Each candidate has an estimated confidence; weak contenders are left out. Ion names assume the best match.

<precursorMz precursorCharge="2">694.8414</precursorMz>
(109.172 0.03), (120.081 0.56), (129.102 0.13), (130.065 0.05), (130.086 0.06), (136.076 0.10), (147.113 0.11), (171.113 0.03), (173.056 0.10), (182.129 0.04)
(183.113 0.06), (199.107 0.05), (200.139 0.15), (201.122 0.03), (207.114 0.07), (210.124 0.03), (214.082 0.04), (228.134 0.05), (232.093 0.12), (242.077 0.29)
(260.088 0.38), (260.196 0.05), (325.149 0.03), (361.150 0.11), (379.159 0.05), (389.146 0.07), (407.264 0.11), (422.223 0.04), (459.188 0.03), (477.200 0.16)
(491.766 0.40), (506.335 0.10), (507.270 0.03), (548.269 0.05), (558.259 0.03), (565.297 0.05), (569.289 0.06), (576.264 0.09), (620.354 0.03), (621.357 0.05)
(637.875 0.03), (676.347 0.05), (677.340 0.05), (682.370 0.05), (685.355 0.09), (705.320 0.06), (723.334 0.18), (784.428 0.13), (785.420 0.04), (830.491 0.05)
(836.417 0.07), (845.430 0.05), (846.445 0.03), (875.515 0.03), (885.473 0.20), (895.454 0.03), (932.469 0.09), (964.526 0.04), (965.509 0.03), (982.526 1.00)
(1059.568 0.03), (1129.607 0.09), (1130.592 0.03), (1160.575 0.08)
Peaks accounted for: 147.113 = y1 +K, 260.196 = y2 +I, 407.264 = y3 +F, 506.335 = y4 +V, 621.357 = y5 +D, 784.428 = y6 +Y, 885.473 = y7 +T, 982.526 = y8 +P, 491.766 = y8^2, 565.297 = y9^2 +F, 173.056 = b2 +DG, 260.088 = b3 +S, 129.102 = y1-H2O, 130.086 = y1-NH3, 242.077 = b3-H2O, 389.146 = b4-H2O, 232.093 = a3, 171.113 = int PT-CO, 199.107 = int PT, 477.200 = int PTYD, 576.264 = int PTYDV, 723.334 = int PTYDVF, 120.081 = immonium F, 136.076 = immonium Y
Peptide call: DGSFPTYDVFIK
ID confidence: 99%
PTMs: none
Elemental formula: C66H93N13O20
Theoretical neutral mass: 1387.6660 Da
Error: +1.6 ppm
Share of listed intensity explained: 69%
Backbone bonds with an ion: 10 of 11
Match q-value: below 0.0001
Source protein: S-adenosyl-l-methionine hydroxide adenosyltransferase (Celly_3198, F0REK0)
Stretches of unproven order: D1-G2

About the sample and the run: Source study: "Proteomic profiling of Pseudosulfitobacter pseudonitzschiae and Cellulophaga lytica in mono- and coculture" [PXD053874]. Species listed for the study: Cellulophaga lytica and Pseudosulfitobacter pseudonitzschiae. Experimental condition: material: cells from agar colonies; medium: RMAR agar (1.2% agar). The protein sample was treated with trypsin for digestion. Peptides were fragmented with HCD and the spectra were recorded on Orbitrap Exploris 480.